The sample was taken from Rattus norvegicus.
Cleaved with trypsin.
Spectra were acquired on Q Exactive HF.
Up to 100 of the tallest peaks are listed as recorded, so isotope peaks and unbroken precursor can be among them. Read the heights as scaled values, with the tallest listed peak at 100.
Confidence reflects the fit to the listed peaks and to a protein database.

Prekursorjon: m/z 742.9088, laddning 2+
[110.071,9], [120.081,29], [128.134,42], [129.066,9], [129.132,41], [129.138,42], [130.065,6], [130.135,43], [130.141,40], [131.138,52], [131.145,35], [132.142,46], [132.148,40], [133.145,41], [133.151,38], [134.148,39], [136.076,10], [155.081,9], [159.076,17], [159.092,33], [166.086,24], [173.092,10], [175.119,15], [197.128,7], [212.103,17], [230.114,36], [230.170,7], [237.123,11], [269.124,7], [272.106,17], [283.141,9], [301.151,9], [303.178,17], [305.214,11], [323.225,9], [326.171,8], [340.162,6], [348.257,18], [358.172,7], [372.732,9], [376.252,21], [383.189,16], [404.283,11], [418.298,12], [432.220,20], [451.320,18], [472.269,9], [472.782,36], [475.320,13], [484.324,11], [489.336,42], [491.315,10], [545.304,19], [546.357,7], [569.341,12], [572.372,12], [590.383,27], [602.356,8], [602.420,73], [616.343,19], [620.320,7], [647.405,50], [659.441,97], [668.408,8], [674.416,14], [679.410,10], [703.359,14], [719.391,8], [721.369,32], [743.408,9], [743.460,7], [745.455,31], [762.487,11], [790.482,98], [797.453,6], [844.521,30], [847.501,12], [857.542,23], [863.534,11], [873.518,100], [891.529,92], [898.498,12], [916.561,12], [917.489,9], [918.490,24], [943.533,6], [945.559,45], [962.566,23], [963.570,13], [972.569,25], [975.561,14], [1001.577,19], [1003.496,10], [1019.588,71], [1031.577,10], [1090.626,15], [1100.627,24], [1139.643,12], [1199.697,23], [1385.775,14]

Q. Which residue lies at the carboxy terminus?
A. Phenylalanine [F].

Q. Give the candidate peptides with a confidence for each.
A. (tmtpro)-ALIGMTAGATGAF
How sure: confident

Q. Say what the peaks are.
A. 120.081 immonium F, 128.134 reporter, 129.132 reporter, 129.138 reporter, 130.135 reporter, 130.141 reporter, 131.138 reporter, 131.145 reporter, 132.142 reporter, 132.148 reporter, 133.145 reporter, 133.151 reporter, 134.148 reporter, 166.086 y1, 212.103 internal-TAG-H2O, 230.114 internal-TAG, 237.123 y2, 301.151 internal-TAGA, 305.214 intact tag, 348.257 a1, 376.252 b1, 489.336 b2, 602.420 b3, 659.441 b4, 762.487 a5, 790.482 b5, 863.534 a6, 873.518 b6-H2O, 891.529 b6, 962.566 b7, 963.570 b7 13C, 1001.577 b8-H2O, 1019.588 b8, 1090.626 b9

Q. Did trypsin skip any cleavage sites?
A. Zero.

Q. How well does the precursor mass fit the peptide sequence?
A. The theoretical value, m/z 742.9087, yields a relative error of +0.1 ppm.

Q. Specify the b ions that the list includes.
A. b1, b2, b3, b4, b5, b6, b7, b8 and b9.